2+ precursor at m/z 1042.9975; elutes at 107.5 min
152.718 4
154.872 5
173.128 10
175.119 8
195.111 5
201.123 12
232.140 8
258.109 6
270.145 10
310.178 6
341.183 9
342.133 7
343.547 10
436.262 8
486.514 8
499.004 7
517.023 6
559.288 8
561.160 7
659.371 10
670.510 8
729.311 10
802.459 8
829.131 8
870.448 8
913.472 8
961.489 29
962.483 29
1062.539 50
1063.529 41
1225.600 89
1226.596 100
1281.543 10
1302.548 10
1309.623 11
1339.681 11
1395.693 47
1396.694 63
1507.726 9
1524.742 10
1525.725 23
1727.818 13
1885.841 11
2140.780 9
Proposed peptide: SLSASDEGIYTC(cam)AASNILGR
Reliability: fairly high
Mods: carbamidomethylation on C12 | Elemental formula: C86H141N25O33S | Calculated mass: 2083.9844 Da | Explained intensity: 60% | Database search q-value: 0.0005 | Protein: Ig-like domain-containing protein (MEDL_46738, A0A8S3TW36) | Protein positions: 294-313 | Organism: Mytilus edulis | Neutral mass: 2083.980 Da
Peak annotations:
173.13  a2
175.12  y1
201.12  b2
232.14  y2
270.15  b3-H2O
341.18  b4-H2O
729.31  b8-H2O
961.49  y9
1062.54  y10
1225.60  y11
1226.60  y11 iso1
1395.69  y13
1396.69  y13 iso1
1507.73  y14-NH3
1524.74  y14

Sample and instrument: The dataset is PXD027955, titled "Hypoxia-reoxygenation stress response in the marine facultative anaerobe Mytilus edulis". Sampled organism(s): Mytilus edulis. Experimental condition: material: digestive gland mitochondria; extract: phosphoprotein enrichment; treatment: hypoxia-reoxygenation (10 min anoxia, 15 min reoxygenation). Digestion of the proteins employed trypsin. Instrument | Q Exactive.